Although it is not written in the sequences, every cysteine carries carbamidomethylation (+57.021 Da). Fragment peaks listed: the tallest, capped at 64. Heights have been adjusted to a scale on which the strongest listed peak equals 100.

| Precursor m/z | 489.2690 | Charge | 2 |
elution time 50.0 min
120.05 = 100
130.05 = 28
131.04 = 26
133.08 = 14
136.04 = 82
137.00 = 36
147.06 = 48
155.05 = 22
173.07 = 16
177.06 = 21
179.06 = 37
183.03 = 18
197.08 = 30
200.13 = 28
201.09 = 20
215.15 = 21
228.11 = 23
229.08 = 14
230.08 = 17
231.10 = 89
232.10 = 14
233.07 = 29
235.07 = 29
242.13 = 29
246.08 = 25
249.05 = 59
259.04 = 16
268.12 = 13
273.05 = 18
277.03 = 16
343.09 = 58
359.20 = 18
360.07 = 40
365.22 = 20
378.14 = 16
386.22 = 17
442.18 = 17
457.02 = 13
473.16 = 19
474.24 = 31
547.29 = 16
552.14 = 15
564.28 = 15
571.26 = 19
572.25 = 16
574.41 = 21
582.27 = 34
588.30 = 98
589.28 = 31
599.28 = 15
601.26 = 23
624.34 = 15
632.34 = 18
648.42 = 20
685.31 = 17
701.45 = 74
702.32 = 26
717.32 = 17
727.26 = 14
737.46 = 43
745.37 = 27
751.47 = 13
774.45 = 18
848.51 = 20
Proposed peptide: EFLNDLVK (confidence 99%)
Elemental formula: C45H72N10O14; Theoretical neutral mass: 976.5229 Da; Mass error: +0.5 ppm; Explained intensity: 36%; Cleavages seen: 7 of 7; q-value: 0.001; Organism: Saccharomyces cerevisiae
Annotated peaks:
y1	147.06
y2	246.08
y3	359.20
y4	474.24
y5	588.30
y6	701.45
y7	848.51
b2	277.03
y1-NH3	130.05
y2-H2O	228.11
y5-NH3	571.26
b2-H2O	259.04
b5-H2O	601.26
a2	249.05
imm F	120.05
y5 isotope	589.28
y6 isotope	702.32

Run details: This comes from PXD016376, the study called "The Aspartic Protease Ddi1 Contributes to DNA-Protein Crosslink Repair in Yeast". Sample organism: Saccharomyces cerevisiae. The protease used was trypsin. The instrument was Orbitrap Fusion, and the fragmentation method was HCD. Expect fragment mass errors of up to 0.5 m/z.